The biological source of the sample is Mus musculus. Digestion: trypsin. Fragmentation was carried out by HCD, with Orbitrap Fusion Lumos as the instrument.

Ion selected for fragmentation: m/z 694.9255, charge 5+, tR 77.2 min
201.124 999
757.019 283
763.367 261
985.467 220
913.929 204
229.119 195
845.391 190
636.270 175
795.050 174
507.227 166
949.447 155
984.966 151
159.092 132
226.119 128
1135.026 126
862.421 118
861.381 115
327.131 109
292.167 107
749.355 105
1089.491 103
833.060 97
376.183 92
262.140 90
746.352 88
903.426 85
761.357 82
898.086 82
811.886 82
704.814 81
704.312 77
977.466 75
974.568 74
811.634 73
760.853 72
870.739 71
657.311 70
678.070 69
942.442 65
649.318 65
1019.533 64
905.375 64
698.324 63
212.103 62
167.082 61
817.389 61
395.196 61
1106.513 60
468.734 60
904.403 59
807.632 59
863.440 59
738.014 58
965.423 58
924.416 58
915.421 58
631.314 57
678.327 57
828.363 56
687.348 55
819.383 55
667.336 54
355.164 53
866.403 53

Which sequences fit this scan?
DLYKENPNDLGGWAAHGDRESPADLLEMNDK
ID confidence: 0.99

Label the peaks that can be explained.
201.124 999 [a2]
757.019 283 [y21^3+]
763.367 261 [b6]
985.467 220 [y18^2+ isotope]
913.929 204 [y16^2+]
229.119 195 [b2]
845.391 190 [y15^2+]
636.270 175 [y5]
795.050 174 [?]
507.227 166 [y4]
949.447 155 [y17^2+]
984.966 151 [y18^2+]
159.092 132 [imm W]
226.119 128 [?]
1135.026 126 [y21^2+]
862.421 118 [?]
861.381 115 [?]
327.131 109 [internal PND]
292.167 107 [internal YK]
749.355 105 [y6]
1089.491 103 [b9]
833.060 97 [y23^3+]
376.183 92 [y3]
262.140 90 [y2]
746.352 88 [b6-NH3]
903.426 85 [y25^3+]
761.357 82 [?]
898.086 82 [?]
811.886 82 [?]
704.814 81 [?]
704.312 77 [?]
977.466 75 [y8]
974.568 74 [?]
811.634 73 [?]
760.853 72 [?]
870.739 71 [?]
657.311 70 [?]
678.070 69 [?]
942.442 65 [?]
649.318 65 [b5]
1019.533 64 [?]
905.375 64 [?]
698.324 63 [?]
212.103 62 [internal NP]
167.082 61 [?]
817.389 61 [?]
395.196 61 [?]
1106.513 60 [y20^2+]
468.734 60 [?]
904.403 59 [?]
807.632 59 [?]
863.440 59 [?]
738.014 58 [y20^3+]
965.423 58 [?]
924.416 58 [?]
915.421 58 [?]
631.314 57 [b5-H2O]
678.327 57 [?]
828.363 56 [?]
687.348 55 [?]
819.383 55 [?]
667.336 54 [?]
355.164 53 [?]
866.403 53 [?]

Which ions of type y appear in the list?
y2, y3, y4, y5, y6, y8, y15, y16, y17, y18, y20, y21, y23 and y25.